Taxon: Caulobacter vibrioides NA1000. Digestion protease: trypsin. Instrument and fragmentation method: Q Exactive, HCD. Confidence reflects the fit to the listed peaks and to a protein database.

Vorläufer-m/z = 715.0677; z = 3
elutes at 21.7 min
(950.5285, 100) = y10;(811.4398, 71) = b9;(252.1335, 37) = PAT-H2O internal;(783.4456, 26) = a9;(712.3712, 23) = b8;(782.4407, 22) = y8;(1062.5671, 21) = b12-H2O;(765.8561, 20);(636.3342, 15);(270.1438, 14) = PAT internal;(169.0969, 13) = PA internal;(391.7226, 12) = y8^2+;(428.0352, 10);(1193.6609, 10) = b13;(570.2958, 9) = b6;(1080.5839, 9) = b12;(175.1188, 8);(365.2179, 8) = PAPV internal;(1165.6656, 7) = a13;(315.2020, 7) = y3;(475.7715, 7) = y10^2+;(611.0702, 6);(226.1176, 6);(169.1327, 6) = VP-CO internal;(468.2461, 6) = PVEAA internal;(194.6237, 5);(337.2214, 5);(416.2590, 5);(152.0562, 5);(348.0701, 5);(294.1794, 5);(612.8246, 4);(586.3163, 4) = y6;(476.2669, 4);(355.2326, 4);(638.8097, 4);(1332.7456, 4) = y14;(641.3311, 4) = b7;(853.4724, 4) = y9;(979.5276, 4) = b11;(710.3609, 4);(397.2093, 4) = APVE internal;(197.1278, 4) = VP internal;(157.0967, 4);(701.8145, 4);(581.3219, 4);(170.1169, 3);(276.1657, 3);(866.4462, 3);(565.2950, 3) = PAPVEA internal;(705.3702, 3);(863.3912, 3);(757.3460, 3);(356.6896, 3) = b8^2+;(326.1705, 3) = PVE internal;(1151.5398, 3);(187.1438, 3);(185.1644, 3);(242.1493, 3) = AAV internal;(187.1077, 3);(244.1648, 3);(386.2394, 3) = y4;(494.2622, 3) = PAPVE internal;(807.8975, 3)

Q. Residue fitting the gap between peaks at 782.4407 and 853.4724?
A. Difference 71.0317, in line with alanine (A) (residue mass 71.0371).

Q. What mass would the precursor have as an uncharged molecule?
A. The expression (m/z − 1.00728) × 3 evaluates to 2142.181 Da.

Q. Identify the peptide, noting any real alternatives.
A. ARGLGDAAVPATIPAPVEAAPAK
Probability: 99%

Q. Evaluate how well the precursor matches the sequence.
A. The calculated m/z is 715.0672, so the error is +0.7 ppm.

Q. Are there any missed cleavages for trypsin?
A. Missed cleavages: 1; C-terminal to R2.